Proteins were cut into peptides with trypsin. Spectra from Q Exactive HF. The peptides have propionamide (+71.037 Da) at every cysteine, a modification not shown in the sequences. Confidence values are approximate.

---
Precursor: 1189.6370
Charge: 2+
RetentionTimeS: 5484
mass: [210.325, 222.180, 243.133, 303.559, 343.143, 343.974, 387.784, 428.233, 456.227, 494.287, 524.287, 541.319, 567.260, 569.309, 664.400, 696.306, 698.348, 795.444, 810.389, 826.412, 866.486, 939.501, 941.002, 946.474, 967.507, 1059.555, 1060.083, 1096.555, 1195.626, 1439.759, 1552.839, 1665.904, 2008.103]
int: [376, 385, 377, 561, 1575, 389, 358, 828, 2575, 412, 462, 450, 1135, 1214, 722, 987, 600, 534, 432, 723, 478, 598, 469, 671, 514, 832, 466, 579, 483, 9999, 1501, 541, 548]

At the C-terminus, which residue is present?
Lysine (K).

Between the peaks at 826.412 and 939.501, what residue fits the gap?
Difference 113.089, in line with leucine or isoleucine (L/I) (residue mass 113.084).

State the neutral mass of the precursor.
The expression (m/z − 1.00728) × 2 evaluates to 2377.259 Da.

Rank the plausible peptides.
LEQPMNLIPFVETAMGLLSFK (highly likely)

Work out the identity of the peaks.
243.133 b2 | 343.143 int PMN | 456.227 int PMNL | 569.309 int PMNLI | 664.400 y6 | 696.306 b6-NH3 | 795.444 y7 | 826.412 b7 | 866.486 y8 | 939.501 b8 | 1059.555 y19-H2O 2+ | 1096.555 y10 | 1195.626 y11 | 1439.759 y13 | 1552.839 y14 | 1665.904 y15 | 2008.103 y18

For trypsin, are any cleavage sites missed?
Count: 0.

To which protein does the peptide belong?
Citramalyl-CoA lyase, mitochondrial (CLYBL, A6QL68), residues 161 to 181; the same sequence is also encoded elsewhere (other genes: 1).

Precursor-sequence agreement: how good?
m/z (calc) = 1189.6286; error = +7.1 ppm.

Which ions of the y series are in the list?
y6, y7, y8, y10, y11, y13, y14, y15 and y18.